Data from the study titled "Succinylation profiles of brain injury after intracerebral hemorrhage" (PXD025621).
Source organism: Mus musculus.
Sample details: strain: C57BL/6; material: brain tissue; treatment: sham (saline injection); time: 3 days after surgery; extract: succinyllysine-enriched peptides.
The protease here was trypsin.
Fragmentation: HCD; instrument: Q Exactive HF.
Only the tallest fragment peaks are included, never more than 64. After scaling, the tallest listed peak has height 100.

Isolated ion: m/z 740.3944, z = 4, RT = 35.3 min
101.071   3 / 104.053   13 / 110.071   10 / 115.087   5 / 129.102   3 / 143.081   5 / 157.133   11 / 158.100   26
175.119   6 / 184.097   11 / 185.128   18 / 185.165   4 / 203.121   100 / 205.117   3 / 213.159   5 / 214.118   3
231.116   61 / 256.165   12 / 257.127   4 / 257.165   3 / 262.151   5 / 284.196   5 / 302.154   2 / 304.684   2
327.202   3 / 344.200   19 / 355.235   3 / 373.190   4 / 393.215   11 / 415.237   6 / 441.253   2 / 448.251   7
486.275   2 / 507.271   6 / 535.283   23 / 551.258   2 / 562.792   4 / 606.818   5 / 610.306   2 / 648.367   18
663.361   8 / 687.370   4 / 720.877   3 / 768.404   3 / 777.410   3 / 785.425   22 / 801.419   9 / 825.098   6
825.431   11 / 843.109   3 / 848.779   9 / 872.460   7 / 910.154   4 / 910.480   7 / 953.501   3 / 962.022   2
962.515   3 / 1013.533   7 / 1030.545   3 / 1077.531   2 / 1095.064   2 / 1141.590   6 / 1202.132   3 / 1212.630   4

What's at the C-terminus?
Arginine (R)

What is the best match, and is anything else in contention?
MVLAAAGGVEHQQLLDLAQK[+100.0160]HLSSVSR (0.99)

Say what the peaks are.
imm. Q	101.07
imm. M	104.05
imm. H	110.07
int AA-CO	115.09
int AA	143.08
int LA-CO	157.13
y1+	175.12
int LA	185.13
int VL-CO	185.17
a2+	203.12
int VL	213.16
int AAA	214.12
b2+	231.12
int LAA	256.17
y2+	262.15
int VLA	284.20
int LAAA	327.20
b3+	344.20
int QLL	355.24
y7++	393.22
b4+	415.24
y4+	448.25
b5+	486.28
y8++	507.27
y5+	535.28
y9-NH3++	562.79
y10++	606.82
y6+	648.37
y11++	663.36
y17+++	687.37
y12++	720.88
y7-NH3+	768.40
y13++	777.41
y7+	785.43
y21+++	801.42
y22+++	825.10
y22+++ 13C	825.43
y23+++	848.78
y24+++	872.46
y25+++	910.15
y16-NH3++	953.50
y16++	962.02
y16++ 13C	962.52
y8+	1013.53
y17++	1030.55
y18++	1095.06
y9+	1141.59
y10+	1212.63